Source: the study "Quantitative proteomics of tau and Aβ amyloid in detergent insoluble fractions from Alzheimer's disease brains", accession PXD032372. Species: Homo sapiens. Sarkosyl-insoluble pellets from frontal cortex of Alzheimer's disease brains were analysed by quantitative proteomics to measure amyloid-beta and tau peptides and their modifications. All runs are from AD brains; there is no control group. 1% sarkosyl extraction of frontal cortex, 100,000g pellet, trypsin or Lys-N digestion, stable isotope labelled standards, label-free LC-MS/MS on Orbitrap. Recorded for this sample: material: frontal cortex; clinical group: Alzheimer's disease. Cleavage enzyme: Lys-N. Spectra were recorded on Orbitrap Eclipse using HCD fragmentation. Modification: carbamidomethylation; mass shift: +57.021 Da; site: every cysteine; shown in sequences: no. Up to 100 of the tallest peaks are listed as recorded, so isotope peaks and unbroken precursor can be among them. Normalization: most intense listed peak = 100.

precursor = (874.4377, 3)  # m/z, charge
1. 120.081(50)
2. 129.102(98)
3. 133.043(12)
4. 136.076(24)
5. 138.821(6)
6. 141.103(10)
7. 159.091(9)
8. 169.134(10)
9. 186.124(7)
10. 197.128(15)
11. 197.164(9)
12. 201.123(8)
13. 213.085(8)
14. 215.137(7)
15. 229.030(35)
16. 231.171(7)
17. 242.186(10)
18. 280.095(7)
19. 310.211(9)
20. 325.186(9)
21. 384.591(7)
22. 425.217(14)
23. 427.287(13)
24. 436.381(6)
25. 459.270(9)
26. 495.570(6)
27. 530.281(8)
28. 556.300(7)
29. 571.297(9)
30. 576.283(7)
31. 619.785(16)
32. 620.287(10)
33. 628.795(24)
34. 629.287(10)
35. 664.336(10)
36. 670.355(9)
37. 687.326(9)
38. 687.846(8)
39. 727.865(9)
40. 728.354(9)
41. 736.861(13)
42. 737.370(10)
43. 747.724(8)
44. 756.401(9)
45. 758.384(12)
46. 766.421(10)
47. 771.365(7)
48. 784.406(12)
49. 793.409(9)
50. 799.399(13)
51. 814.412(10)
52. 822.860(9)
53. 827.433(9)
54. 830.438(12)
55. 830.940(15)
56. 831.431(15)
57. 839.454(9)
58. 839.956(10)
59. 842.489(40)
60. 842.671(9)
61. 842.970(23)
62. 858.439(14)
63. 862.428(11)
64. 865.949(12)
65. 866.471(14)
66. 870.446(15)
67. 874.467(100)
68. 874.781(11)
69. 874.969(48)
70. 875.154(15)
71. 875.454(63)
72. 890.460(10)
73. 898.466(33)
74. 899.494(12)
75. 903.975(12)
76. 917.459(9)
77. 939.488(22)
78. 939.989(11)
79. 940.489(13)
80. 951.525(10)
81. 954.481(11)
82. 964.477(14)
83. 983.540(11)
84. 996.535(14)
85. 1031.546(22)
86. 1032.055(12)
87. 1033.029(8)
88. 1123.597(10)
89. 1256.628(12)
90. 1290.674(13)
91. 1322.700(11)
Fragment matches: y2 +CT (280.10), b5 (556.30), b7 +EA (756.40), b14++ (687.33), b15++ +V (736.86), b16++ +I (793.41), b4-H2O (425.22), b13-H2O++ (628.80), b13-NH3++ (629.29), b15-H2O++ (727.87), b15-NH3++ (728.35), b16-H2O++ (784.41), Imm-C(cam) (133.04)
Top hit: KAQDIEAGDGTTSVVIIAGSLLDSCT (0.60)